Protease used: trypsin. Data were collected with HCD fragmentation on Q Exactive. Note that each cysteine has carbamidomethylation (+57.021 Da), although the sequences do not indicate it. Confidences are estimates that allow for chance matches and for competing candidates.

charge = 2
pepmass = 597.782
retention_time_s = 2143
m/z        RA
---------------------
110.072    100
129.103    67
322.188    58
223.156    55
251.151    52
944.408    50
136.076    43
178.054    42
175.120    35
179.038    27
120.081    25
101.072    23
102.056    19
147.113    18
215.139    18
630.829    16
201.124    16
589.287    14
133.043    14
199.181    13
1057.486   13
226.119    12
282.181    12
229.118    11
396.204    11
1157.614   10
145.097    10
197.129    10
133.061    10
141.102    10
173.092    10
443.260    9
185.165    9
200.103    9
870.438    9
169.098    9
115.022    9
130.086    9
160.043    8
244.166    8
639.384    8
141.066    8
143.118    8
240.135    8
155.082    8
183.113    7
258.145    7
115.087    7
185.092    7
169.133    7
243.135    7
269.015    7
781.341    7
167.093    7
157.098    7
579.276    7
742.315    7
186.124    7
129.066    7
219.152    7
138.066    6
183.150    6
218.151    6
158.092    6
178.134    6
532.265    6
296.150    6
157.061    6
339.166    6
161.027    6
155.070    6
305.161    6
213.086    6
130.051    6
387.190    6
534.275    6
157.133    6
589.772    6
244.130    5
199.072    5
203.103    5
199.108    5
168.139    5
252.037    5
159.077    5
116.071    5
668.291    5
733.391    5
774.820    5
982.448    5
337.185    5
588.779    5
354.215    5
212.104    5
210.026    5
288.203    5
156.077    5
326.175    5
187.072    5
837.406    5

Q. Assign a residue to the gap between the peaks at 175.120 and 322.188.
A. Measured gap 147.068 versus residue mass 147.068: a match to phenylalanine (F).

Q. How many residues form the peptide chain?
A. Residues: 9.

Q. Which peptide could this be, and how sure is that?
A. HLYENTDFR
Confidence: almost certain

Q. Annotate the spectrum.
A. 175.120 is y1 +R | 322.188 is y2 +F | 781.341 is y6 | 944.408 is y7 +Y | 1057.486 is y8 +L | 251.151 is b2 +HL | 158.092 is y1-NH3 | 305.161 is y2-NH3 | 396.204 is b3-H2O | 223.156 is a2 | 588.779 is p-H2O++ | 102.056 is immonium E | 110.072 is immonium H | 120.081 is immonium F | 136.076 is immonium Y

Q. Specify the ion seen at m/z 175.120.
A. The signal at m/z 175.120 corresponds to y1, namely the last residue (R), charge 1+.

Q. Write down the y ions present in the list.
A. y1, y2, y6, y7 and y8.